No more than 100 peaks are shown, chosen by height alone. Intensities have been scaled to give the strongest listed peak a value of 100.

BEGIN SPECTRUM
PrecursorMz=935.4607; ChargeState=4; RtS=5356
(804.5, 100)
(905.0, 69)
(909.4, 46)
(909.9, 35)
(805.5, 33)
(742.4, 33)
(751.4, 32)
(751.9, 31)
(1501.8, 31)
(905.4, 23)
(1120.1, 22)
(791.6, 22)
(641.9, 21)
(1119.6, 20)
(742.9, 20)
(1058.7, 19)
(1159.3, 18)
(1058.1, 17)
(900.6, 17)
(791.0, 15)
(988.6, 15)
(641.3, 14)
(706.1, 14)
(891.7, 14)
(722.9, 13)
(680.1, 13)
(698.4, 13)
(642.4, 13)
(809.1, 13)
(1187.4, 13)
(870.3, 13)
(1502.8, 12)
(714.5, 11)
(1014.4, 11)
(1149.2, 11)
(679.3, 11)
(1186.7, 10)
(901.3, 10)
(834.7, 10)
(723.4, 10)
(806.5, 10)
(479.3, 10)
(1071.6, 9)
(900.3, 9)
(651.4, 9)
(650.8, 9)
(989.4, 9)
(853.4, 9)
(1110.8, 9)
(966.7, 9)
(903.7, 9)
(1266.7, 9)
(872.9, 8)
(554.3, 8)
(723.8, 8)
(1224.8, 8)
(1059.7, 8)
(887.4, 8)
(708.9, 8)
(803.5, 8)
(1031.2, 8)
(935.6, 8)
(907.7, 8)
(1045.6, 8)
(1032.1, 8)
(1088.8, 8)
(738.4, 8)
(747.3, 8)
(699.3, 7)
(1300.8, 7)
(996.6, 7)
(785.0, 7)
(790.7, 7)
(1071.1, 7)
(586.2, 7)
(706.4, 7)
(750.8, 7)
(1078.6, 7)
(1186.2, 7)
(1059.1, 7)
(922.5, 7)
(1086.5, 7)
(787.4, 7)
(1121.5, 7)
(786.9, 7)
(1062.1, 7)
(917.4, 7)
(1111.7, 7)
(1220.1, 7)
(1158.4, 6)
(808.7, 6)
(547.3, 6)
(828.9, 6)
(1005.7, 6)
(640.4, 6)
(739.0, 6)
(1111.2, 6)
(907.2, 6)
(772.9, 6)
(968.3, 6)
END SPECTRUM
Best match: [+304.2071]-ELSGLPSGPSAGSGPPPPPPGPPPPPVSTSSGSDESAS
Certainty: 60%
Identified fragments: 1014.4: y11; 547.3: b2; 804.5: b5; 988.6: b7; 1045.6: b8; 1300.8: b11; 751.4: b14++; 1119.6: b22++; 1159.3: b23-H2O++; 1110.8: b22-H2O++ or y24-H2O++; 1501.8: y16 or b14; 805.5: b5 isotope

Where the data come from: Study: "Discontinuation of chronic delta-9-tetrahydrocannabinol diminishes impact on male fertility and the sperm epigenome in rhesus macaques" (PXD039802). The sample was prepared from Macaca mulatta. Sample details: run type: fraction series; material: seminal fluid; mixed conditions: pre-THC, moderate THC, heavy THC and post-discontinuation samples plus pooled reference. Digestion of the proteins employed trypsin. Spectrometer: Orbitrap Fusion. Expect fragment mass errors of up to 0.5 m/z.